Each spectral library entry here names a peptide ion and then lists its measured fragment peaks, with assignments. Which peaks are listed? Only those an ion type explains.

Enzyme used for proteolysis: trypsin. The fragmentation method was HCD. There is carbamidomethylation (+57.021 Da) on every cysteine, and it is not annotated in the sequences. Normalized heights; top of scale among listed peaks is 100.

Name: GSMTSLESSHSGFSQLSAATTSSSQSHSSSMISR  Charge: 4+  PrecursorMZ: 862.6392
175.120:14.22 "y1"
258.091:11.96 "b3-H2O"
262.152:7.76 "y2"
377.150:11.22 "b4"
560.260:7.16 "y10(2+)"
647.298:14.48 "y12(2+)"
654.783:6.83 "b13(2+)"
680.342:10.44 "y6"
684.993:7.15 "y20(3+)"
690.810:24.01 "y13(2+)"
741.335:18.35 "y14(2+)"
753.327:13.54 "b15-H2O(2+)"
762.321:19.19 "b15(2+)"
767.372:29.14 "y7"
791.858:57.34 "y15(2+)"
818.865:42.42 "b16(2+)"
827.378:58.86 "y16(2+)"
853.889:13.59 "y17-H2O(2+)"
858.138:23.78 "precursor-H2O(4+)"
858.387:53.77 "precursor-NH3(4+)"
858.635:46.23 "precursor-NH3(4+) M+1"
889.404:10.71 "b18-NH3(2+)"
897.417:9.86 "y18-H2O(2+)"
897.897:14.25 "b18(2+)"
904.433:21.64 "y8"
906.412:100.00 "y18(2+)"
914.753:7.29 "y27(3+)"
924.925:6.69 "b19-NH3(2+)"
933.423:9.70 "b19(2+)"
952.435:9.04 "b29(3+)"
957.773:13.36 "y28(3+)"
962.951:34.36 "y19(2+)"
975.439:10.12 "b20-NH3(2+)"
991.459:20.82 "y9"
1018.468:7.20 "y20-NH3(2+)"
1024.470:14.80 "y30(3+)"
1026.989:7.10 "y20(2+)"
1058.159:12.25 "y31(3+)"
1119.521:7.45 "y10"
1206.572:12.33 "y11"
1293.590:11.40 "y12"
1308.566:8.35 "b13"
1309.568:10.11 "b13 M+1"
1380.630:8.98 "y13"
1381.628:10.27 "y13 M+1"
1481.662:7.55 "y14"
1523.651:6.84 "b15"
ID confidence: 0.99